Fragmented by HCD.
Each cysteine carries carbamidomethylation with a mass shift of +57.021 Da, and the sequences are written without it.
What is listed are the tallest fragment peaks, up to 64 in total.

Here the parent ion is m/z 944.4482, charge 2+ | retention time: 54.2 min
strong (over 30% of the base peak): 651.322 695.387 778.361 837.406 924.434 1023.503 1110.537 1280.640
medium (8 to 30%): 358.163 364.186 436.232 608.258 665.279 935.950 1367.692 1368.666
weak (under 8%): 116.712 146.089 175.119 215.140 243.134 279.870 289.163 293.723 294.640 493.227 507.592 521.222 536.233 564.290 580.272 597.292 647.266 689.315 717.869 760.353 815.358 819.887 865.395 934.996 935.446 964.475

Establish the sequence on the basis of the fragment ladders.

The 2+ precursor at m/z 944.4482 corresponds to a neutral mass of 1886.882 Da.

For the y series, read from the C-terminus and start from water plus a proton (19.018):
y1 175.119: +156.101 = R
y2 289.163: +114.044 = N
y3 436.232: +147.069 = F
y4 564.290: +128.058 = Q
y5 651.322: +87.032 = S
y6 837.406: +186.084 = W
y7 924.434: +87.028 = S
y8 1023.503: +99.069 = V
y9 1110.537: +87.034 = S
y11 1280.640: +170.103 = a gap that may be A + V, or G + L/I (this step gives no order)
Taking the last y ion from MH+ leaves 607.25 = residues left unassigned

b series | from N-terminus | start H+ (1.007):
b2 243.134: +242.127 = a gap that may be E + L/I, or K + N (this step gives no order)
b3 358.163: +115.029 = D
b4 521.222: +163.059 = Y
b5 608.258: +87.036 = S
b6 665.279: +57.021 = G
b7 778.361: +113.082 = L/I
b8 865.395: +87.034 = S

That gives <242.127>DYSGLSVSWSQFNR; these steps do not settle the rest. Leu and Ile weigh the same, so both are written L.

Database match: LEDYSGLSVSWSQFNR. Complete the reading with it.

The gap of 242.127 is LE, calculated 242.127.
The whole peptide comes to 1886.880 Da, against 1886.882 measured.

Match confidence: almost certain
Annotated peaks:
175.119  y(1)
289.163  y(2)
436.232  y(3)
564.290  y(4)
651.322  y(5)
837.406  y(6)
924.434  y(7)
1023.503  y(8)
1110.537  y(9)
1280.640  y(11)
243.134  b(2)
358.163  b(3)
521.222  b(4)
608.258  b(5)
665.279  b(6)
778.361  b(7)
865.395  b(8)
647.266  b(6)-H2O
760.353  b(7)-H2O
215.140  a(2)
493.227  a(4)
935.446  precursor-H2O^2